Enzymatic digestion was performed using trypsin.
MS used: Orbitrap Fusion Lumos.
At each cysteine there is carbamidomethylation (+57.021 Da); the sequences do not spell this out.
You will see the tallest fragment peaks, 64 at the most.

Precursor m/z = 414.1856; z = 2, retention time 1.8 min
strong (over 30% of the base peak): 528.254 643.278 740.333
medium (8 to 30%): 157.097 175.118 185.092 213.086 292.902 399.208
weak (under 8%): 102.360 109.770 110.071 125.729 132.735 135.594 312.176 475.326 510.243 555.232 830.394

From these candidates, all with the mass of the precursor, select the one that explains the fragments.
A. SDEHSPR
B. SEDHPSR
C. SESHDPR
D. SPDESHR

D = SPDESHR. Looking at matched b and y ions, we get 2 for A, 2 for B, 2 for C and 7 for D.

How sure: 99%
Labelled peaks: 175.118 is y1 | 312.176 is y2 | 399.208 is y3 | 528.254 is y4 | 643.278 is y5 | 740.333 is y6 | 185.092 is b2 | 510.243 is y4-H2O | 157.097 is a2 | 213.086 is internal PD | 110.071 is immonium H